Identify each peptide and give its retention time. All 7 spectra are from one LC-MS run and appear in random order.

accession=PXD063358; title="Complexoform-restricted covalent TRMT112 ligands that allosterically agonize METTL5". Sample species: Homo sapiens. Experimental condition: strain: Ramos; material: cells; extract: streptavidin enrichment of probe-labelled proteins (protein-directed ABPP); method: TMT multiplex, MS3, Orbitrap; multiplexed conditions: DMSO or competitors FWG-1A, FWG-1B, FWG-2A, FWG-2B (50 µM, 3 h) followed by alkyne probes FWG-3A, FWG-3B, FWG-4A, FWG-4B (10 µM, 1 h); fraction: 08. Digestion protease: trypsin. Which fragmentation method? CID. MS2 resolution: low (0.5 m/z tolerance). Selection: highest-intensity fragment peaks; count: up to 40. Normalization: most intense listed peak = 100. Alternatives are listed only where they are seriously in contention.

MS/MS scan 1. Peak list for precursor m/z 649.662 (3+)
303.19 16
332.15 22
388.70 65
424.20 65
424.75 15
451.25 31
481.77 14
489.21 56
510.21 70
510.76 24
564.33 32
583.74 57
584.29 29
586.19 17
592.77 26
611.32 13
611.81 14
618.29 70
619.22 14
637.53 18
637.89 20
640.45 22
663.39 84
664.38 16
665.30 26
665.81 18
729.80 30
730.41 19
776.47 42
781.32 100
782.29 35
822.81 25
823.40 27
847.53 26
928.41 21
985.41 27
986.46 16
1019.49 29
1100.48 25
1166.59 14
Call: (tmtpro)-C(cam)VVLADGFYEWQR
Confidence in the match: near certain, 99%
Close rivals: none close
Ions assigned: 303.19 is y2, 332.15 is b3 2+, 388.70 is b4 2+, 481.77 is b6 2+, 489.21 is y3, 510.21 is b7 2+, 564.33 is b2, 583.74 is b8 2+, 586.19 is y9 2+, 618.29 is y4, 619.22 is y4 iso1, 663.39 is b3, 664.38 is b3 iso1, 665.30 is b9 2+, 729.80 is b10 2+, 776.47 is b4, 781.32 is y5, 782.29 is y5 iso1, 823.40 is b11 2+, 847.53 is b5, 928.41 is y6, 985.41 is y7, 986.46 is y7 iso1, 1019.49 is b7, 1100.48 is y8, 1166.59 is b8
Eluted at 100.7 min

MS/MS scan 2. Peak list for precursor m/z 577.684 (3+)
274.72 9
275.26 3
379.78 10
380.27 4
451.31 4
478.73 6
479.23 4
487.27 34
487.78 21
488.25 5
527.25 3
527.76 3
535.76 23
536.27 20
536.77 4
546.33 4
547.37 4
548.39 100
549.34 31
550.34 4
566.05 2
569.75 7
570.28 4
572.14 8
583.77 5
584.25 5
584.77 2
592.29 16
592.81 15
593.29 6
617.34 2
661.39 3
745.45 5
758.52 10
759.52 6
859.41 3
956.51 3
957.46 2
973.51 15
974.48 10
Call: (tmtpro)-LQAQNNPLPK(tmtpro)
Confidence in the match: near certain, 99%
Close rivals: none close
Ions assigned: 274.72 is y2 2+, 379.78 is y4 2+, 451.31 is y1, 487.27 is b6 2+, 535.76 is b7 2+, 546.33 is b2, 548.39 is y2, 549.34 is y2 iso1, 592.29 is b8 2+, 617.34 is b3, 661.39 is y3, 745.45 is b4, 758.52 is y4, 759.52 is y4 iso1, 859.41 is b5, 973.51 is b6, 974.48 is b6 iso1
Eluted at 50.4 min

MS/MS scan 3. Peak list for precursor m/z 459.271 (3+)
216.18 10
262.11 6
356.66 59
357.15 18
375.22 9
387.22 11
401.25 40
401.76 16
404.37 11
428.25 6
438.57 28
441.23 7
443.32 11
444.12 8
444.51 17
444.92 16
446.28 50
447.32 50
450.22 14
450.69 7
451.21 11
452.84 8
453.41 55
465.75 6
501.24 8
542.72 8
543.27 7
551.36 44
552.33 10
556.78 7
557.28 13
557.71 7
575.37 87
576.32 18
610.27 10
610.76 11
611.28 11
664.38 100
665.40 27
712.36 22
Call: (tmtpro)-VFLHEATVR
Confidence in the match: near certain, 99%
Close rivals: none close
Ions assigned: 356.66 is y6 2+, 375.22 is y3, 401.25 is b4 2+, 404.37 is b1 or y7-H2O 2+, 428.25 is y4-H2O, 446.28 is y4, 453.41 is parent-H2O 3+, 465.75 is b5 2+, 501.24 is b6 2+, 551.36 is b2, 552.33 is b2 iso1, 557.28 is y5-H2O, 575.37 is y5, 576.32 is y5 iso1, 664.38 is b3, 665.40 is b3 iso1, 712.36 is y6
Eluted at 33.6 min

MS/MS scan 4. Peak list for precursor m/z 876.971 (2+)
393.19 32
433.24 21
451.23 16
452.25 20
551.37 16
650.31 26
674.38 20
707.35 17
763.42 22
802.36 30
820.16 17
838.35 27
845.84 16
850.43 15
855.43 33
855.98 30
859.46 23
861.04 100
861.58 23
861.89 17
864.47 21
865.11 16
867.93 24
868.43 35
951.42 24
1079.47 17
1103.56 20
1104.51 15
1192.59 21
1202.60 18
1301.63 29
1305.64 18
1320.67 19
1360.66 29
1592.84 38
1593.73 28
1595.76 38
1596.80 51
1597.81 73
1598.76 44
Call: (tmtpro)-QQLQLMAQDAFR
Confidence in the match: near certain, 99%
Close rivals: none close
Ions assigned: 393.19 is y3, 433.24 is b1, 674.38 is b3, 707.35 is y6, 802.36 is b4, 838.35 is y7, 868.43 is parent-H2O 2+, 951.42 is y8, 1079.47 is y9, 1192.59 is y10, 1320.67 is y11, 1360.66 is b9
Eluted at 85.1 min

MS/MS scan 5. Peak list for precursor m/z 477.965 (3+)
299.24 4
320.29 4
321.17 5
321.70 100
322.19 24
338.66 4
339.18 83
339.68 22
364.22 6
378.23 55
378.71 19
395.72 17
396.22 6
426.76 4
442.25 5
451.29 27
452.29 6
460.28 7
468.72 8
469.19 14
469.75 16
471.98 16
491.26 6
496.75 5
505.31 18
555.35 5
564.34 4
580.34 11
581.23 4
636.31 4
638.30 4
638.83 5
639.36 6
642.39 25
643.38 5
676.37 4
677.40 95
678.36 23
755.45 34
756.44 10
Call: (tmtpro)-SIHLPEK(tmtpro)
Confidence in the match: near certain, 99%
Close rivals: none close
Ions assigned: 321.70 is b3 2+, 339.18 is y3 2+, 364.22 is a1, 378.23 is b4 2+, 395.72 is y4 2+, 426.76 is b5 2+, 451.29 is y1, 452.29 is y1 iso1, 471.98 is parent-H2O 3+, 491.26 is b6 2+, 505.31 is b2, 580.34 is y2, 581.23 is y2 iso1, 642.39 is b3, 643.38 is b3 iso1, 677.40 is y3, 678.36 is y3 iso1, 755.45 is b4, 756.44 is b4 iso1
Eluted at 36.1 min

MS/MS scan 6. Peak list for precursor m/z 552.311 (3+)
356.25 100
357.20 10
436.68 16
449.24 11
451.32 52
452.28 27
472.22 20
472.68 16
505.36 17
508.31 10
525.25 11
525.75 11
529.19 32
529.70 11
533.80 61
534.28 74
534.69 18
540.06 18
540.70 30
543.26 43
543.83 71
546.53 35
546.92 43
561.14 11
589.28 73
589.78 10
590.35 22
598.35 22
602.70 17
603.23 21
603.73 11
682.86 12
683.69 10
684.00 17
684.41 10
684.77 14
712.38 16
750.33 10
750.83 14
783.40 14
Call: (tmtpro)-FHPGEANFK(tmtpro)
Confidence in the match: near certain, 99%
Close rivals: none close
Ions assigned: 436.68 is b5 2+, 451.32 is y1, 472.22 is b6 2+, 529.19 is b7 2+, 534.28 is y7 2+, 546.53 is parent-H2O 3+, 589.28 is b2, 598.35 is y2, 603.23 is b8 2+, 712.38 is y3, 783.40 is y4
Eluted at 36.1 min

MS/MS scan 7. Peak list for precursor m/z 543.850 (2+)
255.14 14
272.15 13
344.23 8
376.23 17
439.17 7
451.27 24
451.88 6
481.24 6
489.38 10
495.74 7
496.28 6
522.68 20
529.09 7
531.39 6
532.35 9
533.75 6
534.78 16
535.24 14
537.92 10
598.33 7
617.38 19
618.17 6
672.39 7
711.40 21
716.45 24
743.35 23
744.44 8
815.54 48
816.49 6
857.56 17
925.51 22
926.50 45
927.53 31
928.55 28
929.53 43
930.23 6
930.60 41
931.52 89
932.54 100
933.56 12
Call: (tmtpro)-ALQVVPR
Confidence in the match: near certain, 98%
Close rivals: none close
Ions assigned: 255.14 is y2-NH3, 272.15 is y2, 376.23 is b1, 489.38 is b2, 534.78 is parent-H2O 2+, 598.33 is y5, 617.38 is b3, 711.40 is y6, 716.45 is b4, 815.54 is b5, 816.49 is b5 iso1
Eluted at 35.9 min